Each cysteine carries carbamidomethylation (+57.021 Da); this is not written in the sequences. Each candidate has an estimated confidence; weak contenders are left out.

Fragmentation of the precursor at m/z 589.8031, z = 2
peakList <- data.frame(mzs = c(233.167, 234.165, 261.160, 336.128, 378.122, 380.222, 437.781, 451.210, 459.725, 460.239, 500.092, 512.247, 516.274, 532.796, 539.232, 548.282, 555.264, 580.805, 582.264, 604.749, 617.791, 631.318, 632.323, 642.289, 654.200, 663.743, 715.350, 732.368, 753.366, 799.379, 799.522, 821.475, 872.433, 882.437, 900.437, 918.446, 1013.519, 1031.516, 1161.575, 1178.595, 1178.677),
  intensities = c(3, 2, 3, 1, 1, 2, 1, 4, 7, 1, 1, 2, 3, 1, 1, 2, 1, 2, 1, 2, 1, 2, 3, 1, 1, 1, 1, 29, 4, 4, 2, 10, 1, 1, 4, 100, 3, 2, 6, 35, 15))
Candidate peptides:
#1 FIWTNHK[hydroxyisobutyryl]F 0.90
Modifications: hydroxyisobutyrylation on K7 | Chemical formula: C59H79N13O13 | Precursor error: -0.3 ppm | Matched intensity: 77% | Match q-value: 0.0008 | Source protein: NADH dehydrogenase [ubiquinone] 1 alpha subcomplex subunit 12 (Ndufa12, Q7TMF3) | Specificity: one end was not made by the enzyme | Residues whose order the peaks leave open: N5-H6
Peak identities: y6 (918.45); p (1178.60); y5 (732.37); y6^2+ (459.73); y6-NH3^2+ (451.21); y6-H2O (900.44); b6 (799.38); b2 (261.16); y7^2+ (516.27); b7 (1013.52); a2 (233.17); y4 (631.32); y2 (380.22); p-H2O^2+ (580.81); y7 (1031.52); b4 (548.28); y5-NH3 (715.35); int. WTNH (539.23)

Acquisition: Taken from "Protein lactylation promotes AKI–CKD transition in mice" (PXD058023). Sample species: Mus musculus. Proteins were subjected to digestion with trypsin. Note that the instrument was timsTOF Pro. The software merged each recognised isotope cluster into one peak at charge 1.